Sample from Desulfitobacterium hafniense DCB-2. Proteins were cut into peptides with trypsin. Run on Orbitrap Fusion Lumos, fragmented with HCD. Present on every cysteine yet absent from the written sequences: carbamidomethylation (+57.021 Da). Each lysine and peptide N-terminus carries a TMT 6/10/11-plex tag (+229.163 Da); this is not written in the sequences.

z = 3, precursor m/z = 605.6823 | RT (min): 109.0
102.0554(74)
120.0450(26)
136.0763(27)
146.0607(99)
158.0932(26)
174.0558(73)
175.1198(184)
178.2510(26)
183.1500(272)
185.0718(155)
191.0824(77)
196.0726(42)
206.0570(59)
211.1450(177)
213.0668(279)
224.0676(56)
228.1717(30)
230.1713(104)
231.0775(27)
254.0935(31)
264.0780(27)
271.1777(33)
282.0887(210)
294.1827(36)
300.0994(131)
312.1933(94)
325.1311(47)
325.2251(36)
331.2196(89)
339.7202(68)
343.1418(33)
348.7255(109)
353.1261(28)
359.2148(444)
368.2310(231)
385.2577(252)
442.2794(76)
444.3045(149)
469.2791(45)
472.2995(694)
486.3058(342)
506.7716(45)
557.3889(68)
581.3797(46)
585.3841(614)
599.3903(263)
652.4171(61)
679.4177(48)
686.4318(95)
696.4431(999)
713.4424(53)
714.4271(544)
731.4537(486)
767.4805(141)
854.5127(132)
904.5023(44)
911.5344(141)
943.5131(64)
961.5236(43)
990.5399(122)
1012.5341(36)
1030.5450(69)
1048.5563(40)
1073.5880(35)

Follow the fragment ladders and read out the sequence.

The precursor at m/z 605.6823, charge 3+, has a neutral mass of 1814.025 Da.

With water plus a proton (19.018) as the starting point, the y ladder from the C-terminus reads:
y1 175.1198: +156.1020 = R
y3 385.2577: +210.1379 = a gap, perhaps L/I + P
y4 486.3058: +101.0481 = T
y5 599.3903: +113.0845 = L/I
y6 696.4431: +97.0528 = P
y7 767.4805: +71.0374 = A
y8 854.5127: +87.0322 = S
y9 911.5344: +57.0217 = G
From the final y ion to the full peptide (MH+): 903.50 = residues left unassigned

From a start of one proton (1.007), the b ions read from the N-terminal end:
b1 359.2148: +358.2075 = E with the terminal +229.16
b2 472.2995: +113.0847 = L/I
b3 585.3841: +113.0846 = L/I
b4 714.4271: +129.0430 = E
b5 904.5023: +190.0752 = W(+3.99)
b6 961.5236: +57.0213 = G
b7 1048.5563: +87.0327 = S

These steps get as far as ELLEW(kyn)GSAPLT[210.1379]R, leaving the gaps open. Each L may be isoleucine.

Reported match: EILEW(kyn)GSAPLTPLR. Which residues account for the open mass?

210.1379: PL, 210.137 by calculation
Calculated mass 1814.014 Da; observed 1814.025 Da.

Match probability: 90%
Peak annotations:
| m/z | ion |
|---|---|
| 102.0554 | immonium E |
| 158.0932 | y1-NH3+ |
| 175.1198 | y1+ |
| 183.1500 | int PL-CO |
| 211.1450 | int PL |
| 230.1713 | intact tag |
| 271.1777 | y2-NH3+ |
| 294.1827 | int PLT-H2O |
| 312.1933 | int PLT |
| 331.2196 | a1+ |
| 339.7202 | y6-H2O++ |
| 348.7255 | y6++ |
| 359.2148 | b1+ |
| 368.2310 | y3-NH3+ |
| 385.2577 | y3+ |
| 444.3045 | a2+ |
| 469.2791 | y4-NH3+ |
| 472.2995 | b2+ |
| 486.3058 | y4+ |
| 557.3889 | a3+ |
| 581.3797 | y5-H2O+ |
| 585.3841 | b3+ |
| 599.3903 | y5+ |
| 679.4177 | y6-NH3+ |
| 686.4318 | a4+ |
| 696.4431 | y6+ |
| 714.4271 | b4+ |
| 767.4805 | y7+ |
| 854.5127 | y8+ |
| 904.5023 | b5+ |
| 911.5344 | y9+ |
| 943.5131 | b6-H2O+ |
| 961.5236 | b6+ |
| 1030.5450 | b7-H2O+ |
| 1048.5563 | b7+ |